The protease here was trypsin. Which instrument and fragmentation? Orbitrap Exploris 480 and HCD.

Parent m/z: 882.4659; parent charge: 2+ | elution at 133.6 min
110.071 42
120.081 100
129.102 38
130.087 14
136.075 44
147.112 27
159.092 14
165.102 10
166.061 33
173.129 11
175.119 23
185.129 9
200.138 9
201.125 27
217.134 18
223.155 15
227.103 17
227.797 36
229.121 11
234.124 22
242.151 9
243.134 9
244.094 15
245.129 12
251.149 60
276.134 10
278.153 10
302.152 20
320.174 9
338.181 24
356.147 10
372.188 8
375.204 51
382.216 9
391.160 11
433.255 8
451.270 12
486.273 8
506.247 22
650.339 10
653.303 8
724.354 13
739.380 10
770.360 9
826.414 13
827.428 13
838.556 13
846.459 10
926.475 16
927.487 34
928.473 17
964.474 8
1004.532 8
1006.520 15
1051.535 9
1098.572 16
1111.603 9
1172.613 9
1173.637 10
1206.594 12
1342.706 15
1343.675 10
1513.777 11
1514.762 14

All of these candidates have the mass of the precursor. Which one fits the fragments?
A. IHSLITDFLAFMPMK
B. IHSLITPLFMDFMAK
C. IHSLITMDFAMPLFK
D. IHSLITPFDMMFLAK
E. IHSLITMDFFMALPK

Candidate A. Matched ions (b and y): 12 for A, 5 for B, 5 for C, 5 for D and 5 for E.

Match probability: 99%
Peak assignments:
110.071,immonium H
120.081,immonium F
129.102,y1-18
130.087,y1-17
147.112,y1
185.129,int LA
223.155,a2
251.149,b2
278.153,y2
320.174,b3-18
338.181,b3
375.204,y3
433.255,b4-18
451.270,b4
506.247,y4
653.303,y5
724.354,y6
927.487,b8
1111.603,b10
1513.777,y13